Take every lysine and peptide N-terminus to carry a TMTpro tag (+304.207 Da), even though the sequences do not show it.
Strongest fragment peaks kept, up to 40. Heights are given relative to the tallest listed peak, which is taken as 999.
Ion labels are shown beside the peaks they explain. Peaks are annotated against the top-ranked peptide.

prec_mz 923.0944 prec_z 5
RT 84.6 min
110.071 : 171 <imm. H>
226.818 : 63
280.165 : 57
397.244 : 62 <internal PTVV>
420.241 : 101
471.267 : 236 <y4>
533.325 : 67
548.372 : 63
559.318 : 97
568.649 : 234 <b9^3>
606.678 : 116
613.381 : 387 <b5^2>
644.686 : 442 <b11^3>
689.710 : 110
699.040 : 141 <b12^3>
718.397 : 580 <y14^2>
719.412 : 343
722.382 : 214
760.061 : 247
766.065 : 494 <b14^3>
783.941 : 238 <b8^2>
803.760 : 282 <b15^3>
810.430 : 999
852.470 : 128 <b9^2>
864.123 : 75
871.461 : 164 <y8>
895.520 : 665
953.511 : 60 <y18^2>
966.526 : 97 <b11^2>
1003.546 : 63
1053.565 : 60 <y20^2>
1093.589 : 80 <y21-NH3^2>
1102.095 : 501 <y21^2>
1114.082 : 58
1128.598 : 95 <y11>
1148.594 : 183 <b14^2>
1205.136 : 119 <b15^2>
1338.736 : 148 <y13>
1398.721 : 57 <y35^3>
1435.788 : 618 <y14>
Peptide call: LFNNKPDEHLDYSNIPTVVFSHPPIGTVGLTEPQAR, probability 0.90
PTMs: only the fixed ones | Intensity explained: 63% | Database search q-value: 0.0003 | Precursor neutral mass: 4610.436 Da | Residues the ladder does not order: F2-K5, P6-E8, L10-D11, S13-N14, T17-V18, V19-H22, P24-I25, G26-V28, G29-E32, P33-R36

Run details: The proteins were cleaved with trypsin. Recorded on Orbitrap Fusion Lumos.